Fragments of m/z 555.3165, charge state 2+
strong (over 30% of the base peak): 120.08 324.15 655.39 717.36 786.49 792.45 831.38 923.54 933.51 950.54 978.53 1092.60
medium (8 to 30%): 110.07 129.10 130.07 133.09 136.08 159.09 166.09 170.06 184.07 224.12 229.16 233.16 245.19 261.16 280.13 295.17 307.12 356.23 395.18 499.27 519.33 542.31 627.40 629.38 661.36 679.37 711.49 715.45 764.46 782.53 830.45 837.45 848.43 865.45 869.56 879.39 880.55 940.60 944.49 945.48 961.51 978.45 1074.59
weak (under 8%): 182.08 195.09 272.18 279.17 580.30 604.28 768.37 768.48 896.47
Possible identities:
* WHAGKVWLI - very high, 99%
Elemental formula: C56H80N14O10
Calculated mass: 1108.6182 Da
Explained intensity: 33%
Backbone bonds with an ion: 6 of 8
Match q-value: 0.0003
From protein: Serine/threonine-protein kinase RIO3 (RIOK3, O14730)
Peaks accounted for: [(110.07, "H immonium"), (159.09, "W immonium"), (245.19, "y2"), (324.15, "b2"), (356.23, "int AGKV"), (395.18, "b3"), (580.30, "b5"), (661.36, "b6-H2O"), (679.37, "b6"), (715.45, "y6"), (786.49, "y7"), (837.45, "a7"), (865.45, "b7"), (950.54, "a8"), (961.51, "b8-NH3"), (978.53, "b8")]

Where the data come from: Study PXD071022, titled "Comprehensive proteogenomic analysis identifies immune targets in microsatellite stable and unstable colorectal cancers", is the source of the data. Sample: Homo sapiens. Sample details: material: primary tumor tissue (colon); clinical group: colorectal adenocarcinoma; extract: HLA class I peptides (W6/32 immunoprecipitation). Keep in mind that nobody digested this sample with a protease before measuring it. Recorded on Orbitrap Ascend.